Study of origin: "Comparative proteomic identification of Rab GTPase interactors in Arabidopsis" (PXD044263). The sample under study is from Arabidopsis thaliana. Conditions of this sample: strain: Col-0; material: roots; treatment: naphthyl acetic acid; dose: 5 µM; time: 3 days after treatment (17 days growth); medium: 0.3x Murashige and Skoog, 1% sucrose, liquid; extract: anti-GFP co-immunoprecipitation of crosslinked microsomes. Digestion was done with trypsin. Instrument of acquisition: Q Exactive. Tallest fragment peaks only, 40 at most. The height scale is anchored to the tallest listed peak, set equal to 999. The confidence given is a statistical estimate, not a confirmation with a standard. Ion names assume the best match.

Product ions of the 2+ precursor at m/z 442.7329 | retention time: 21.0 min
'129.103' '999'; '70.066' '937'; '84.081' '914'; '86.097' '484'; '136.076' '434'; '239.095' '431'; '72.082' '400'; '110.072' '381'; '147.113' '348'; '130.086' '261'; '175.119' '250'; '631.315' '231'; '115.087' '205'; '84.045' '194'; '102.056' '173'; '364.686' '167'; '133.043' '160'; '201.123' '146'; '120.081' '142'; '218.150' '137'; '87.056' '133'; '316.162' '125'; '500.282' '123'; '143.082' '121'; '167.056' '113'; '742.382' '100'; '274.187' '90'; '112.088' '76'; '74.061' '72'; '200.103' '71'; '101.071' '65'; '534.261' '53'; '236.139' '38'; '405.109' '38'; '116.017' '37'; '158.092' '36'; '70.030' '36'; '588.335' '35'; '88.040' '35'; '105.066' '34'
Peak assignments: 175.119 [y1+ +R], 274.187 [y2+ +V], 500.282 [y4+ +PE], 742.382 [y7+ +GAN], 143.082 [b2+ +AA], 200.103 [b3+ +G], 158.092 [y1-NH3+], 115.087 [a2+], 70.066 [imm(P)], 72.082 [imm(V)], 84.045 [imm(E-H2O)], 87.056 [imm(N)], 102.056 [imm(E)], 112.088 [imm(R-NH3)]
Peptide call: AAGANPEVR (confident)
Calculated monoisotopic mass: 883.4512 Da; Precursor mass error: +0.1 ppm; Matched intensity: 33%; Backbone bonds with an ion: 5 of 8; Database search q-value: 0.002; Measured neutral mass: 883.451 Da; Order taken from the database: A4-N5, P6-E7